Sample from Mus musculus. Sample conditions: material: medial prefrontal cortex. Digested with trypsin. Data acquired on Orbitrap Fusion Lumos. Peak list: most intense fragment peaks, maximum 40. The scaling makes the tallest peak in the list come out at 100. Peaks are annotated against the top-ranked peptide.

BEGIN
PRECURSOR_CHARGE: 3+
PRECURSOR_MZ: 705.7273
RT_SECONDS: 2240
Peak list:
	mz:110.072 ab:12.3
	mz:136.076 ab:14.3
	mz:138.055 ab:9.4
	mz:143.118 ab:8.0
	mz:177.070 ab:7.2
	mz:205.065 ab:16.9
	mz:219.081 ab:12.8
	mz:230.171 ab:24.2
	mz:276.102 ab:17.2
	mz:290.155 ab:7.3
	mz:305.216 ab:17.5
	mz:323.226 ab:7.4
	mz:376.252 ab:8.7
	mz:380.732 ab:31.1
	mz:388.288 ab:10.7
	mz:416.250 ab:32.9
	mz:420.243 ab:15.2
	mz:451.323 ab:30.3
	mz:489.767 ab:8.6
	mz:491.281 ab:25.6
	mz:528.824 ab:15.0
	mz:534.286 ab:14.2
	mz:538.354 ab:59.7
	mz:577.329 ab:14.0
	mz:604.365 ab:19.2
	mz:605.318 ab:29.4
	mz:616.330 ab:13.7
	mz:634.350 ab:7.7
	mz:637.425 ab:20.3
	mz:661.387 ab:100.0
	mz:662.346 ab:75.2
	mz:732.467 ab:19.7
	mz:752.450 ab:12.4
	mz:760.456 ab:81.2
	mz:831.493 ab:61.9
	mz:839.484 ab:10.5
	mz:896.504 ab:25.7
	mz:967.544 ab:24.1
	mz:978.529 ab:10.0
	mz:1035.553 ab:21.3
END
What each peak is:
* 451.323 = y1
* 538.354 = y2
* 637.425 = y3
* 752.450 = y4
* 839.484 = y5
* 420.243 = y5++
* 896.504 = y6
* 967.544 = y7
* 376.252 = b1
* 491.281 = b2
* 604.365 = b3
* 661.387 = b4
* 760.456 = b5
* 831.493 = b6
* 978.529 = b7
* 1035.553 = b8
* 177.070 = internal M[+15.9949]G-CO
* 205.065 = internal M[+15.9949]G
* 219.081 = internal AM[+15.9949]
* 276.102 = internal AM[+15.9949]G
* 305.216 = whole tag
Sequences that fit:
* [+304.2071]-ADIGVAM[+15.9949]GIAGSDVSK[+304.2071] (prob. 99%)
Modifications: a TMTpro tag on the N-terminus, oxidation on M7 and a TMTpro tag on K16
Elemental formula: C78[13C]14H157N19[15N]4O30S
Mass error: +2.9 ppm
Share of listed intensity explained: 63%
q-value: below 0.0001
Order taken from the database: none